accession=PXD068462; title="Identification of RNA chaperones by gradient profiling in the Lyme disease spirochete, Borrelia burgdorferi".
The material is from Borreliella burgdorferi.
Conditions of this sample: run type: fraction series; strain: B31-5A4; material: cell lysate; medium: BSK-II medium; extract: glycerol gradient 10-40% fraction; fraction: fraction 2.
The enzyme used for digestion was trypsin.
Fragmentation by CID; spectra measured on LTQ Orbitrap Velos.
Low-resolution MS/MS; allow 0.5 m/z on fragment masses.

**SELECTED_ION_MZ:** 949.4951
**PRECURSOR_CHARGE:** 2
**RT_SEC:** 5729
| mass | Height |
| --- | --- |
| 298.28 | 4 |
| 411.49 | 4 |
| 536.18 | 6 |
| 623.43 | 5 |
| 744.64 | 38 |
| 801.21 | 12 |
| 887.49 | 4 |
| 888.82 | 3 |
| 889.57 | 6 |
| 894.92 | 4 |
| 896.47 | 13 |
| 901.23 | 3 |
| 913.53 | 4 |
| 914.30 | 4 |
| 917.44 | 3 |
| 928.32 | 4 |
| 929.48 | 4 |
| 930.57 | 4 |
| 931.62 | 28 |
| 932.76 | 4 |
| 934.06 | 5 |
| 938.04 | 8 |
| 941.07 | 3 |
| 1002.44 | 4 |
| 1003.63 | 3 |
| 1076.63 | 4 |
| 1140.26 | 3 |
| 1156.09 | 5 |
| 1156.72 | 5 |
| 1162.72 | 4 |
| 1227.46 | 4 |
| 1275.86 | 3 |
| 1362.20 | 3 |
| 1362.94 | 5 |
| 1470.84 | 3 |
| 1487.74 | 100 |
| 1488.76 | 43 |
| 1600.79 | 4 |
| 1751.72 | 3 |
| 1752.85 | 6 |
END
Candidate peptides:
1) LLAIPYAFLC(+57.02)ISC(+57.02)QTK 0.99
Modifications: carbamidomethylation on C10 and carbamidomethylation on C13 | Share of listed intensity explained: 69% | Cleavages seen: 9 of 15 | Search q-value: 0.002 | Organism: Borreliella burgdorferi | Observed mass: 1896.976 Da
Assigned peaks:
* 1487.74 = y12
* 1488.76 = y12 M+1
* 744.64 = y12++
* 896.47 = y7
* 801.21 = y13++
* 536.18 = y4
* 889.57 = b8
* 623.43 = y5
* 1362.94 = b12
* 1156.72 = y9
* 1600.79 = y13
* 1162.72 = b10
* 298.28 = b3
* 1227.46 = y10
* 411.49 = b4
* 1275.86 = b11
* 1470.84 = y12-NH3